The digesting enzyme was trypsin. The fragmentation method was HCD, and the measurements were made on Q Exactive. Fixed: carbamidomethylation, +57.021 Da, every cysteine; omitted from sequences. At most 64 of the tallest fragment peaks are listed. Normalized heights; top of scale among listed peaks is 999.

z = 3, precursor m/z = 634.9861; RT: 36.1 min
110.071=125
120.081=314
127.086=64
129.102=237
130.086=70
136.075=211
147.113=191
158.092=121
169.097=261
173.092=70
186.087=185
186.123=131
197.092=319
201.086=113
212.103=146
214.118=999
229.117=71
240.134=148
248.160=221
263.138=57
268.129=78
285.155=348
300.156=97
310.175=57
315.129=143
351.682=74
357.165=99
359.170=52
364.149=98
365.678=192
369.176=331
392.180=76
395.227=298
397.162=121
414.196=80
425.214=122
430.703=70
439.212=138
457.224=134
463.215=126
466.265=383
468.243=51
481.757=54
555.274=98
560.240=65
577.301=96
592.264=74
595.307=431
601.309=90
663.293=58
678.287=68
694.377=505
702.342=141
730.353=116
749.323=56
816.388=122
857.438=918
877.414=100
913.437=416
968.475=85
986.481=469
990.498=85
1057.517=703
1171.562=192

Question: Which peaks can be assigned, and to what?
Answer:
147.113: y1
310.175: y2
468.243: y4
555.274: y5
702.342: y6
816.388: y7
913.437: y8
457.224: y8++
601.309: b5
730.353: b6
365.678: b6++
877.414: b7
439.212: b7++
990.498: b8
129.102: y1-H2O
130.086: y1-NH3
357.165: b6-NH3++
430.703: b7-NH3++
359.170: internal-PNF
110.071: imm H
120.081: imm F
136.075: imm Y

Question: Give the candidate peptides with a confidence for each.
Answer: KATYHEFLPNFSASYK
Est. probability: 99%

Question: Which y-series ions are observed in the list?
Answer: y1, y2, y4, y5, y6, y7 and y8.

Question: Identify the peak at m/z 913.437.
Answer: The ion observed at m/z 913.437 is y8. It represents the last 8 residues (PNFSASYK), charge 1+.

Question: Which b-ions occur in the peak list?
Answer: b5, b6, b7 and b8.